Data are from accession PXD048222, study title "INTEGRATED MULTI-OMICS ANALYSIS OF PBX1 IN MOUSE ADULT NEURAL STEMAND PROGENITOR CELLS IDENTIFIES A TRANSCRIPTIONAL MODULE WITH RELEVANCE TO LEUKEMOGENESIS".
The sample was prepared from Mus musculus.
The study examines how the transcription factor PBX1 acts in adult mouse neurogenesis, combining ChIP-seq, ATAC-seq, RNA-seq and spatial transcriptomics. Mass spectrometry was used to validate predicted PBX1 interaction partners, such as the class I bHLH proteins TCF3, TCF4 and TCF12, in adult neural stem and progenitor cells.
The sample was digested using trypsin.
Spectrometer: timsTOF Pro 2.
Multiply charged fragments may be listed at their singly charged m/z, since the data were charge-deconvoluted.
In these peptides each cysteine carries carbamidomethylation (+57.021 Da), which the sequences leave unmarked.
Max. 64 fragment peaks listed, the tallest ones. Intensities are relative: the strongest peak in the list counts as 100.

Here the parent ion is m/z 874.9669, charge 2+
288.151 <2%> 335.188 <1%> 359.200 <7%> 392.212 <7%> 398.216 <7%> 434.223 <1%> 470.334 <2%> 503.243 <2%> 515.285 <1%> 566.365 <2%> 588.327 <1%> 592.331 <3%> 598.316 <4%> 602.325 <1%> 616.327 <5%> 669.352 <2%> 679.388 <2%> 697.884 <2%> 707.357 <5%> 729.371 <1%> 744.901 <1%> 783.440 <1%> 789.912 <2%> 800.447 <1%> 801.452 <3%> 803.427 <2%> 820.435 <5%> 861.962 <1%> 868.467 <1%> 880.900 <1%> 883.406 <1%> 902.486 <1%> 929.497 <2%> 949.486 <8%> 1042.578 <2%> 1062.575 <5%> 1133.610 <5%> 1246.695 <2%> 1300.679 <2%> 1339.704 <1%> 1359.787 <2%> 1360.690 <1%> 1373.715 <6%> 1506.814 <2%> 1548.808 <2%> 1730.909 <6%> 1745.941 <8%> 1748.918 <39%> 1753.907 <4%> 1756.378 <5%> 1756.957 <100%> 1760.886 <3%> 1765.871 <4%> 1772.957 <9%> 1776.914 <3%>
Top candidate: SLSSQLALELDTVGTSK
How sure: secure, 99%
Mods: none | Monoisotopic mass: 1747.9204 Da | Precursor error: -0.6 ppm | Intensity explained: 35% | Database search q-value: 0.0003 | Source protein: Protein SON (Son, Q9QX47) | Protein's organism: Mus musculus | Order not shown by the fragments: S1-L2, S4-Q5, T12-V13, T15-K17
Assignments: 288.151: b3; 335.188: y3; 392.212: y4; 503.243: b5; 592.331: y6; 598.316: b6-H2O; 616.327: b6; 669.352: b7-H2O; 707.357: y7; 800.447: b8; 803.427: y8-NH3; 820.435: y8; 929.497: b9; 949.486: y9; 1042.578: b10; 1062.575: y10; 1133.610: y11; 1246.695: y12; 1339.704: b13-H2O; 1548.808: y15; 1748.918: prec